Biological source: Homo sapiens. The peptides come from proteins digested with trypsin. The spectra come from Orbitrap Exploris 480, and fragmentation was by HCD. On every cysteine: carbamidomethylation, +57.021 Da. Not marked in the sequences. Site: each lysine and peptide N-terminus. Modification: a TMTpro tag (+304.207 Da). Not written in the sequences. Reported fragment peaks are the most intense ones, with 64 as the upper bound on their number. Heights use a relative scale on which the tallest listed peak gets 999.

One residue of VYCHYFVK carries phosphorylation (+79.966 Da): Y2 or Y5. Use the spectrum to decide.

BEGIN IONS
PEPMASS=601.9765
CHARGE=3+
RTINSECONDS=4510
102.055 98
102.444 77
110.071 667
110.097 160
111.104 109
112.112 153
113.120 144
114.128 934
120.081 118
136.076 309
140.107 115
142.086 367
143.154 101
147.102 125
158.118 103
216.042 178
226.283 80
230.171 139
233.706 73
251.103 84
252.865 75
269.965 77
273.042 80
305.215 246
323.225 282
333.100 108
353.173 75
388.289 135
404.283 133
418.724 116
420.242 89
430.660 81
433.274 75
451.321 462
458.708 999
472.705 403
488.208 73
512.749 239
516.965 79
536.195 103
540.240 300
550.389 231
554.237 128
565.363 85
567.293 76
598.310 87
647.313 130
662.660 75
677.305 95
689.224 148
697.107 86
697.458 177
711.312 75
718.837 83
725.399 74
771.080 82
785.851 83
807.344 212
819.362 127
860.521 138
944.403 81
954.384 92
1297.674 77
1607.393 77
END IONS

The site is Y2: VY[Phospho]CHYFVK. Y2 accounts for b4++ at 472.705, b3 at 807.344 and y4 at 860.521, which Y5 cannot do.

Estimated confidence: very strong, 99%
Peak annotations: 110.071 imm H, 120.081 imm F, 136.076 imm Y, 216.042 imm Y(ph), 305.215 tag ion, 404.283 b1, 451.321 y1, 472.705 b4++, 550.389 y2, 554.237 b5++, 647.313 b2, 677.305 b7++, 697.458 y3, 807.344 b3, 860.521 y4, 944.403 b4